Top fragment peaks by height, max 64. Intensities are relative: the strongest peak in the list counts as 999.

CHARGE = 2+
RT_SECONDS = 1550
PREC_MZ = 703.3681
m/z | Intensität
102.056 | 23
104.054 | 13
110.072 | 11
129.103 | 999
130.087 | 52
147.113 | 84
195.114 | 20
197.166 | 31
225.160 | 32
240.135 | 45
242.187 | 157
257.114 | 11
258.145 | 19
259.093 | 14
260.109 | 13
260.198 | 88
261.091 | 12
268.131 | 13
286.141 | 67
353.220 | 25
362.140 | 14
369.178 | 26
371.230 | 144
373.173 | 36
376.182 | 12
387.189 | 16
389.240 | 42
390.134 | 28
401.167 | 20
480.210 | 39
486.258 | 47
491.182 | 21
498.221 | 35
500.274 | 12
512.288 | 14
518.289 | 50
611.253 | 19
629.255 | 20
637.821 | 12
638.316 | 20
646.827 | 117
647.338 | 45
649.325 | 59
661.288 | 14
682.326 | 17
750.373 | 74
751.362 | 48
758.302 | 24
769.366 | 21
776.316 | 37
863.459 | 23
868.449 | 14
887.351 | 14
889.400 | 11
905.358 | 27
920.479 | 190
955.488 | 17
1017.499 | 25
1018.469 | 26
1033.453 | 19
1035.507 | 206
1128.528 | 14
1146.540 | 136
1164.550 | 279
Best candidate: LKEN[Deamidated]GLTMEELK, probability 0.99
PTMs: deamidation on N4
Calculated mass: 1404.7170 Da
Protein: C4b-binding protein beta chain (C4BPB, A0A384BLY4)
Residues: 229-240
Neutral mass: 1404.722 Da
Assigned peaks: 102.06 imm(E), 104.05 imm(M), 129.10 y1-H2O, 130.09 y1-NH3, 147.11 y1, 225.16 b2-NH3, 240.14 internal-KE-H2O, 242.19 b2, 258.15 internal-KE, 259.09 internal-EE, 260.20 y2, 261.09 internal-ME, 286.14 internal-N[Deamidated]GL, 353.22 b3-H2O, 362.14 internal-TME, 371.23 b3, 373.17 internal-KEN[Deamidated], 387.19 internal-N[Deamidated]GLT, 389.24 y3, 390.13 internal-MEE, 486.26 b4, 491.18 internal-TMEE, 500.27 y4-H2O, 518.29 y4, 637.82 y11-H2O++, 638.32 y11-NH3++, 646.83 y11++, 649.33 y5, 750.37 y6, 863.46 y7, 920.48 y8, 1017.50 b9, 1035.51 y9, 1128.53 b10-H2O, 1146.54 b10, 1164.55 y10

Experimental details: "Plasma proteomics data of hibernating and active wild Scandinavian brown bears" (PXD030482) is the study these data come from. Organism: Ursus arctos arctos. The sample: material: blood plasma (EDTA); extract: 50K MWCO filter permeate. Protein digestion was performed with trypsin. Precursors were fragmented using HCD; instrument: Q Exactive HF.